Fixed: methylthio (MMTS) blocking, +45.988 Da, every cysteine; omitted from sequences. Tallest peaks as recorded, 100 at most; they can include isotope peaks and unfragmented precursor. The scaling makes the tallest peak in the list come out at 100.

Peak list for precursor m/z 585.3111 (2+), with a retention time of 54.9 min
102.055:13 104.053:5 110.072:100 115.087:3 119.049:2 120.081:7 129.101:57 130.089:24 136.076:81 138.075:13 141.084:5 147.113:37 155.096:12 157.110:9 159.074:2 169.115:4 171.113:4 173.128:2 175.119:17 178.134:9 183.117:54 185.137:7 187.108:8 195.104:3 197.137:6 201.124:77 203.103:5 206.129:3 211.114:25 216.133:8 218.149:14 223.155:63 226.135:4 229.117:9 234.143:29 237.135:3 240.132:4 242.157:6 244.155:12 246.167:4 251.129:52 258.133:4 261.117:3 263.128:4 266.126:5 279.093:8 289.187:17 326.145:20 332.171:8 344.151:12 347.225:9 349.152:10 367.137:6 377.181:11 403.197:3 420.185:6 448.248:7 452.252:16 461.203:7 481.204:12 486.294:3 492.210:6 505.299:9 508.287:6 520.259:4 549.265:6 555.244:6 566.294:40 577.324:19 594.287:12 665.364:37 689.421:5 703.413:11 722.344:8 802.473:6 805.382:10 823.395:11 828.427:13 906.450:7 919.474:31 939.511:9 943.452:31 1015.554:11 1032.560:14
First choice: HIDDIAGTLSK
Estimated confidence: 99%
Runners-up: none
PTMs: none; Error: -1.0 ppm; Explained intensity: 37%; Cleavages seen: 9 of 10; Peptide ends: one end was not made by the enzyme; Residues whose order the peaks leave open: none
Explained peaks: 147.11 [y1], 234.14 [y2], 347.23 [y3], 505.30 [y5], 689.42 [y7], 919.47 [y9], 1032.56 [y10], 481.20 [b4], 594.29 [b5], 722.34 [b7], 823.40 [b8], 129.10 [y1-H2O], 130.09 [y1-NH3], 216.13 [y2-H2O], 805.38 [b8-H2O], 403.20 [b8-H2O++], 223.16 [a2], 566.29 [a5], 110.07 [H immonium]

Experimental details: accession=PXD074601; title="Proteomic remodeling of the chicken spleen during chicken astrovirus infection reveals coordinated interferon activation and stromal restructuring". Sample from Gallus gallus. Sample conditions: strain: specific-pathogen-free White Leghorn; material: spleen; time: 4 days post-infection. The proteins were cleaved with trypsin. Instrument | Q Exactive.